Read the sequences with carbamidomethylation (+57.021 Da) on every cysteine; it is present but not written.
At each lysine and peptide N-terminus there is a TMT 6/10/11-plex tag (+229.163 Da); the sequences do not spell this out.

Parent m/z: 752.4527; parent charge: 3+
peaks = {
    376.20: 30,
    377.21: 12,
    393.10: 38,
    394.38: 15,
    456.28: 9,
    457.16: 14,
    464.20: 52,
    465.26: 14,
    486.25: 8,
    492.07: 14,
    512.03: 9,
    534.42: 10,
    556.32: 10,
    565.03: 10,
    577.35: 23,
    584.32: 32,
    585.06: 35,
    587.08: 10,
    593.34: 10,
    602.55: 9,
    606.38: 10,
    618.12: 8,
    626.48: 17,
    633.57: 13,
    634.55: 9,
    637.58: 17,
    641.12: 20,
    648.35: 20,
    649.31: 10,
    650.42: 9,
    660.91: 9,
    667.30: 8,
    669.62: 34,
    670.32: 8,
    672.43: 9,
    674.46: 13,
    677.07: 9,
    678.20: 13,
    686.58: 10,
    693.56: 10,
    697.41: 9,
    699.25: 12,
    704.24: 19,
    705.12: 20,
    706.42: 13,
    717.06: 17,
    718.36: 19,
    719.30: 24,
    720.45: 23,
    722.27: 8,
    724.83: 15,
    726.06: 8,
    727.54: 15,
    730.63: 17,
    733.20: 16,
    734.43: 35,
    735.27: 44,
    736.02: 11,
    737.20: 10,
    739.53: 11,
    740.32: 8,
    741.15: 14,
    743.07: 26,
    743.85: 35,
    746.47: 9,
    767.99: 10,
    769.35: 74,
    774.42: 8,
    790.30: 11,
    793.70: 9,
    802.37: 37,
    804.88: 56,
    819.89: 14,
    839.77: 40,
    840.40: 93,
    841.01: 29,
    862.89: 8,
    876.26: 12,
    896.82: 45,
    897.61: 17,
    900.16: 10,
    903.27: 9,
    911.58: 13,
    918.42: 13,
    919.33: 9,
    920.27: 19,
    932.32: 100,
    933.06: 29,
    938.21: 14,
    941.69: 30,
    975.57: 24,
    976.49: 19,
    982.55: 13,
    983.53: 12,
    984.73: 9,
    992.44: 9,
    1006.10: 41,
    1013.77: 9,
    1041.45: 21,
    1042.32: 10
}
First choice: VIILTAAAQGIGQAAALAFAR
Reliability: 0.99
Precursor mass error: -0.1 ppm; Matched intensity: 39%; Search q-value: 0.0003; Protein: Dehydrogenase/reductase SDR family member 6 (BDH2, Q9BUT1); Position in protein: 8-28; Organism: Homo sapiens; Observed mass: 2254.336 Da; Order not shown by the fragments: V1-T5, Q9-G10, A20-R21
Annotated peaks: y3 at 393.10, y4 at 464.20, y4 iso1 at 465.26, y5 at 577.35, b10^2 at 584.32, b11^2 at 641.12, y6 at 648.35, y6 iso1 at 649.31, b12^2 at 669.62, y7 at 719.30, y16^2 at 743.85, b5 or b14^2 at 769.35, y8 at 790.30, b15^2 at 804.88, b16^2 at 839.77, b17^2 at 896.82, b7 at 911.58, y9 at 918.42, y9 iso1 at 919.33, b18^2 at 932.32, y10 at 975.57, y10 iso1 at 976.49, b8 at 982.55, b19^2 at 1006.10

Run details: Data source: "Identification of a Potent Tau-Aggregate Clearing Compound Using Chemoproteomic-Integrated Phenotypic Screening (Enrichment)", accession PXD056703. Sample source (organism): Homo sapiens. Protease: trypsin. Instrument: Orbitrap Fusion Lumos; fragmentation: CID. Low-resolution MS/MS; allow 0.5 m/z on fragment masses.